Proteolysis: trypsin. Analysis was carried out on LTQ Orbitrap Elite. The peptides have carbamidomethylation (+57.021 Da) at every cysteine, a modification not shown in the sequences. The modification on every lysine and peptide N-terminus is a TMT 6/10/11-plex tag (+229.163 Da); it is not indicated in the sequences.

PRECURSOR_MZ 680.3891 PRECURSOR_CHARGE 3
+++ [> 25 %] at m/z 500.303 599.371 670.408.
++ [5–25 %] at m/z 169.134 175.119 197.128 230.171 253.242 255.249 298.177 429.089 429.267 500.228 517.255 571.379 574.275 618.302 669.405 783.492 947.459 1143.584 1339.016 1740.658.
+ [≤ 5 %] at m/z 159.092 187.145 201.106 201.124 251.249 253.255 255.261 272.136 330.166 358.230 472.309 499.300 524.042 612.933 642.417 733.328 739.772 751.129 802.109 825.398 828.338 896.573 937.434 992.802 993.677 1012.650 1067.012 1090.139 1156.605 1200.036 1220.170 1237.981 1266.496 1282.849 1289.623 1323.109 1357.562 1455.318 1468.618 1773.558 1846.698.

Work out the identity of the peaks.
| m/z | ion |
|---|---|
| 175.119 | y1 |
| 517.255 | y4 |
| 618.302 | y5 |
| 733.328 | y6 |
| 947.459 | y8 |
| 1143.584 | y10 |
| 358.230 | b2 |
| 429.267 | b3 |
| 500.303 | b4 |
| 599.371 | b5 |
| 670.408 | b6 |
| 783.492 | b7 |
| 896.573 | b8 |
| 272.136 | y2-17 |
| 500.228 | y4-17 |
| 472.309 | a4 |
| 571.379 | a5 |
| 642.417 | a6 |
| 169.134 | PV-28 internal |
| 197.128 | PV internal |
| 201.124 | VT internal |
| 298.177 | PVT internal |
| 330.166 | TLD internal |
| 230.171 | intact tag |

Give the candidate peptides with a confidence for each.
GAAAVAILPVTLDTPMNR, probability 99%

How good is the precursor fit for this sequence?
m/z calculated: 680.3889. Resulting error: +0.3 ppm.

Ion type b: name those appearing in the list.
b2, b3, b4, b5, b6, b7 and b8.

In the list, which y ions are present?
y1, y4, y5, y6, y8 and y10.

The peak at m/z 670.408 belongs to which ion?
The signal at m/z 670.408 is annotated b6: the first 6 residues (GAAAVA), charge 1+.